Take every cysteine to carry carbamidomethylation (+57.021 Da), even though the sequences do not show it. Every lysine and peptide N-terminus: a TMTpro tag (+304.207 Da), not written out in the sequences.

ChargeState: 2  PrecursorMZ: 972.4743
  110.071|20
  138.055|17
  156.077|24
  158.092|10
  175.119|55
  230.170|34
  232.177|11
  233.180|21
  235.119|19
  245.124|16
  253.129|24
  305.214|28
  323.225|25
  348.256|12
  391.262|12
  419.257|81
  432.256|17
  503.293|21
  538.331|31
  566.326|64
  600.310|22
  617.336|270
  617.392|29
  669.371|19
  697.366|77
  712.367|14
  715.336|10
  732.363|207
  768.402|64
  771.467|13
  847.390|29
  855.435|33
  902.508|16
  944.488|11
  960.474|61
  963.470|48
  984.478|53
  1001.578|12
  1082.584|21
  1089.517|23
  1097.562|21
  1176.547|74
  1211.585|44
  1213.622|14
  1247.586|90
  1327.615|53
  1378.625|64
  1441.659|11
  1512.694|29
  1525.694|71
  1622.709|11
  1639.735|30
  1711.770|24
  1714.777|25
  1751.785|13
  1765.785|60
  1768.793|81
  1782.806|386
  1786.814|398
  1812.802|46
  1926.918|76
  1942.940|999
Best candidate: NFMASELDDNAGLSR
Probability correct: 99%
PTMs: only the fixed ones; Calculated monoisotopic mass: 1942.9379 Da; Explained intensity: 40%; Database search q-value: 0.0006; Protein: Adhesion G protein-coupled receptor B3 (Adgrb3, D4A831); Location: 1386-1400
Ion assignments: y6 (617.336); y7 (732.363); y12 (1247.586); b1 (419.257); b3 (697.366); y11 (1176.547); y14 (1525.694); b2 (566.326); y13 (1378.625); b4 (768.402); y9 (960.474); y1 (175.119); b6 (984.478); b9 (1327.615); precursor-H2O++ (963.470); b5 (855.435); a2 (538.331); b11 (1512.694); y8 (847.390); whole tag (305.214); y10 (1089.517); y6-NH3 (600.310); y5 (503.293); b7 (1097.562); a3 (669.371); y4 (432.256); y2-NH3 (245.124); a1 (391.262); b10 (1441.659); y7-NH3 (715.336); y1-NH3 (158.092)

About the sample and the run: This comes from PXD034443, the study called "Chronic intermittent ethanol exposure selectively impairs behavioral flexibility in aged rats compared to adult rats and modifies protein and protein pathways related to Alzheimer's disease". Species of origin: Rattus norvegicus. Protease: trypsin. The measurements were made on Q Exactive HF.